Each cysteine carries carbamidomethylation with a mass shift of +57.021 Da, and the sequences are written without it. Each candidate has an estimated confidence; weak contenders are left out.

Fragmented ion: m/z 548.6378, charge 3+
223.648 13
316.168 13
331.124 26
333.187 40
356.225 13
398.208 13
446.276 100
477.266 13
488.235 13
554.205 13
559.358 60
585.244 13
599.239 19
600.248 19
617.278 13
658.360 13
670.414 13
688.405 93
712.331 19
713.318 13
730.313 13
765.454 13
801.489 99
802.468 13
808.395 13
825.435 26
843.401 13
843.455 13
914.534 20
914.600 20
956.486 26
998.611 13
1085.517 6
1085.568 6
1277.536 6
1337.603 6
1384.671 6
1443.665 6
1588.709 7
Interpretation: GAGTDTNILIEILASR
Assignment confidence: 90%
Also possible: -
Elemental formula: C70H122N20O25
Precursor mass error: +1.6 ppm
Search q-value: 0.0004
Precursor neutral mass: 1642.892 Da
Order not fixed by the main ion series: G1-L9, A14-R16
Interpreted peaks:
ion	m/z
y3	333.19
y4	446.28
y5	559.36
y6	688.41
y7	801.49
b10	956.49
b11	1085.57
y3-NH3	316.17
b7-H2O	599.24
b8-H2O	712.33
b8-NH3	713.32

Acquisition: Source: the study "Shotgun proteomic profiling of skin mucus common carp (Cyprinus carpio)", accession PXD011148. The sample material stems from Cyprinus carpio. Sample conditions: material: skin mucus; treatment: non-exposed control; group: non-exposed control. Enzyme: trypsin. These spectra were measured on TripleTOF 5600.